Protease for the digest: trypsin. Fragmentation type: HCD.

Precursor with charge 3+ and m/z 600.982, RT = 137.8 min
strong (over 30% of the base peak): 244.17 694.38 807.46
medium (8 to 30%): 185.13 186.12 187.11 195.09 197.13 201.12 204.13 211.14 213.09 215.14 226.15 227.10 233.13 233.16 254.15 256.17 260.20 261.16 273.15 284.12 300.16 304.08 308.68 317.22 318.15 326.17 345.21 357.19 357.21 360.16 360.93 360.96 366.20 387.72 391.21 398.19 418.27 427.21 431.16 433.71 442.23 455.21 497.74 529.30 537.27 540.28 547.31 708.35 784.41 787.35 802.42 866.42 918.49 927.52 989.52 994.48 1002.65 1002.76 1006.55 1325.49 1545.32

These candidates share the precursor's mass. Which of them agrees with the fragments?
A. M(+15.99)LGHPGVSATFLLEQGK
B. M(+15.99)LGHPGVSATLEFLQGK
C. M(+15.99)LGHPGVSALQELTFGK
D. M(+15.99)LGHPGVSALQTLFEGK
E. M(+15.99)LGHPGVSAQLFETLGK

M(+15.99)LGHPGVSAQLFETLGK, candidate E.

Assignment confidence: very high, 99%
Peak labels:
ion	m/z
y2-H2O	186.12
y2-NH3	187.11
internal-GH	195.09
b2-CH4SO	197.13
y4-NH3++	201.12
y2	204.13
internal-TL	215.14
a2	233.13
internal-LF-CO	233.16
b3-CH4SO	254.15
internal-LF	261.16
y3	317.22
b3	318.15
b4-CH4SO	391.21
b8++	398.19
y4	418.27
a4	427.21
b9++	433.71
b4	455.21
b10++	497.74
y5-H2O	529.30
internal-PGVSAQ	540.28
y5	547.31
y6	694.38
b7	708.35
b9-CH4SO	802.42
y7	807.46
b9	866.42
y8-NH3	918.49
b10	994.48
y9	1006.55